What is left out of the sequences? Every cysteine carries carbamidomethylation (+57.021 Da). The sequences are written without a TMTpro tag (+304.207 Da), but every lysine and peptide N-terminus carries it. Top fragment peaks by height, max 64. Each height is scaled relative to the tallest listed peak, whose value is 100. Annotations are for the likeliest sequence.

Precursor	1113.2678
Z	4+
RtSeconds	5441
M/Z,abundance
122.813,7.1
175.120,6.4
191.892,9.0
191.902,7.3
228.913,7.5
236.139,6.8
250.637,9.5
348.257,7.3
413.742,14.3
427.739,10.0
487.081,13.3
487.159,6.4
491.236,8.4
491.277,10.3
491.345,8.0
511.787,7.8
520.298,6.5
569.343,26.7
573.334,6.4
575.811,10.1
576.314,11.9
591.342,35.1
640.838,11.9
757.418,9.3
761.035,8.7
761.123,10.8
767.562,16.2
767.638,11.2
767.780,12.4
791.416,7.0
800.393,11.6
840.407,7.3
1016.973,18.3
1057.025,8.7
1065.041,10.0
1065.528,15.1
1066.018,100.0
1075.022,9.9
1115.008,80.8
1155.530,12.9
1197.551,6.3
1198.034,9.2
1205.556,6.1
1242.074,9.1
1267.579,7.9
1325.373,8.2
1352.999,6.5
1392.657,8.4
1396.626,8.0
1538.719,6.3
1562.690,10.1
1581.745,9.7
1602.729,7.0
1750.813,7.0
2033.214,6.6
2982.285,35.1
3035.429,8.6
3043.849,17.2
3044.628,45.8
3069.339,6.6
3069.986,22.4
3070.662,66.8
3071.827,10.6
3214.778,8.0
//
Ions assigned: [(175.120, "y1 +R"), (800.393, "y7"), (1155.530, "y10 +PEE"), (1581.745, "y14"), (1205.556, "y21++"), (591.342, "b3 +ASQ"), (573.334, "b3-H2O"), (757.418, "b5-H3PO4"), (348.257, "a1")]
Proposed peptide: ASQPS[Phospho]PPAQEAGYSTLAQSYTPDHPSELPEEPSSPQER
Posterior probability: 60%
Next best: none found
Precursor neutral mass: 4449.042 Da

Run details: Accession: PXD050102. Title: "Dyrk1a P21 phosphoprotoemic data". Organism(s): Mus musculus. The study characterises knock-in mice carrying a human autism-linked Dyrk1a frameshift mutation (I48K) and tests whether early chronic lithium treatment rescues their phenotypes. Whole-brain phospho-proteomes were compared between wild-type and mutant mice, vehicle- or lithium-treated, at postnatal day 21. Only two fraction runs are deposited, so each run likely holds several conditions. Experimental condition: material: whole brain; time: postnatal day 21; extract: phosphopeptide immunoaffinity enrichment. Proteolysis: trypsin. The fragmentation method was HCD, and the measurements were made on Orbitrap Fusion.